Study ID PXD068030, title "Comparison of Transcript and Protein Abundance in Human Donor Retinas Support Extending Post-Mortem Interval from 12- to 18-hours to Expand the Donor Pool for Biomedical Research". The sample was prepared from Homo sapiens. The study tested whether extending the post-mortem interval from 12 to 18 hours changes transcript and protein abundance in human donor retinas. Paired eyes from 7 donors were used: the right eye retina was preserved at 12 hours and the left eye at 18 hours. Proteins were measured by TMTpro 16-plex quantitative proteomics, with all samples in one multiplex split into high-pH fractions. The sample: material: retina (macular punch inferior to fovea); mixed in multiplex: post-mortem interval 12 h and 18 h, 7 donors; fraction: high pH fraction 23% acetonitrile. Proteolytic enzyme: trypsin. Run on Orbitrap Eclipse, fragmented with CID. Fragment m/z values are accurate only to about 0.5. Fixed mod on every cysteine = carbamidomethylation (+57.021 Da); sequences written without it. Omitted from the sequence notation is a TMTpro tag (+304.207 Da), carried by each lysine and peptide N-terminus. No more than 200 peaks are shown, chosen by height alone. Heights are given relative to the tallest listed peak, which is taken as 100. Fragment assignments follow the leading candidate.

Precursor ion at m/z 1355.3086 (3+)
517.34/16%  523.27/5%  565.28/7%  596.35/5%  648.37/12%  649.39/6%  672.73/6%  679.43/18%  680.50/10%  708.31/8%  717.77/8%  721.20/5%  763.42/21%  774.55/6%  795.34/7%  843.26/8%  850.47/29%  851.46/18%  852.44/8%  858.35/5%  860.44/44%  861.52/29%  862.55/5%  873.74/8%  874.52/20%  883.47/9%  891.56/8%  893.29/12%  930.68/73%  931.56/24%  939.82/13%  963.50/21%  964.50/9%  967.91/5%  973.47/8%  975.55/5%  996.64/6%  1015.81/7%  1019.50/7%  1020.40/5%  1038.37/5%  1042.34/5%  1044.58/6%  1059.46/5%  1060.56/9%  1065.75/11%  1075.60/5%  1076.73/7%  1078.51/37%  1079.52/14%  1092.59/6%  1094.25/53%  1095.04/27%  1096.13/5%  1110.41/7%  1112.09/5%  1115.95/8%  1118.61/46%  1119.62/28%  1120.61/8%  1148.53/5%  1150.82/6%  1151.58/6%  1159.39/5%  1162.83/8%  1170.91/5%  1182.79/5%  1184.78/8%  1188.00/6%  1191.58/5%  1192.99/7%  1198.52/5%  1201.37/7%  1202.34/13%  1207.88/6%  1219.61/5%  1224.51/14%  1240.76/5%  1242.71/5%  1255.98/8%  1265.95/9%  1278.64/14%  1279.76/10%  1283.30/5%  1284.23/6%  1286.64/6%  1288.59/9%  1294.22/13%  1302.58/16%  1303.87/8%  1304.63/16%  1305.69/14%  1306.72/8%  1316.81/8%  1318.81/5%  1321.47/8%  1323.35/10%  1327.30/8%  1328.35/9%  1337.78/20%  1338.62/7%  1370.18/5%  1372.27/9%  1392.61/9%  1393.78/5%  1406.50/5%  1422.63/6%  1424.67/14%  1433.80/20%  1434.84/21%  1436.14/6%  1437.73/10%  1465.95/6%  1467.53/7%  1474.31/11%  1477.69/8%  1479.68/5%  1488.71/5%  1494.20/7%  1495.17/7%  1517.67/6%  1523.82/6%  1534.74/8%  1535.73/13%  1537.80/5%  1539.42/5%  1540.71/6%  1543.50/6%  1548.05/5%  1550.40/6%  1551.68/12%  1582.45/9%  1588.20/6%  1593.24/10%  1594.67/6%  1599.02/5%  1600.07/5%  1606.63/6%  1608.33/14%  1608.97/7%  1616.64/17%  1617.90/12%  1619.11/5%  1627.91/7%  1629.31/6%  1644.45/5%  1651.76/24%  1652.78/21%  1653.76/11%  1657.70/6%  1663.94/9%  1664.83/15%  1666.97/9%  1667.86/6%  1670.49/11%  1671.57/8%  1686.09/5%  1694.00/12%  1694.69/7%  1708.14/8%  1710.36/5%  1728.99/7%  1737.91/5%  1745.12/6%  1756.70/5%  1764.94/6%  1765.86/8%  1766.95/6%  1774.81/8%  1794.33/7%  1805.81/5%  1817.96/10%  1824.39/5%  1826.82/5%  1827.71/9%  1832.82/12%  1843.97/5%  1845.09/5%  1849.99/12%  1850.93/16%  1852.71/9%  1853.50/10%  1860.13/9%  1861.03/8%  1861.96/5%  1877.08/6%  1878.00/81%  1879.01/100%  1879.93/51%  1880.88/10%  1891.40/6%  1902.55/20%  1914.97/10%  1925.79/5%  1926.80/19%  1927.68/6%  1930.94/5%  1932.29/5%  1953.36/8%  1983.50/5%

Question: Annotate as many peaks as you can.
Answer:
y5 517.34
y6 648.37
y7 763.42
y8 850.47
y9 963.50
y10 1078.51
y11 1191.58
y12 1278.64
y13 1392.61
y14 1479.68
y15 1594.67
y16 1651.76
y20++ 1065.75
y21++ 1094.25
b3 679.43
b5 891.56
b6 1019.50
b7 1118.61
b8 1304.63
b9 1433.80
b10 1534.74
b11 1663.94
b12 1764.94
b13 1878.00
b25++ 1551.68
b31++ 1852.71
y10-H2O 1060.56
b5-NH3 874.52
a13 1849.99
y6 isotope 649.39
b3 isotope 680.50
y8 isotope 851.46
y9 isotope 964.50
b6 isotope 1020.40
y10 isotope 1079.52
b7 isotope 1119.62
y12 isotope 1279.76
b8 isotope 1305.69
b9 isotope 1434.84
y16 isotope 1652.78
b13 isotope 1879.01

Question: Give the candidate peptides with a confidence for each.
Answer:
#1 IFNPDQVWETETIGESDFGDSNSLDLSDMGVVSR [0.99]

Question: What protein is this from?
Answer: Pituitary adenylate cyclase-activating polypeptide type I receptor (ADCYAP1R1, P41586), residues 83 to 116.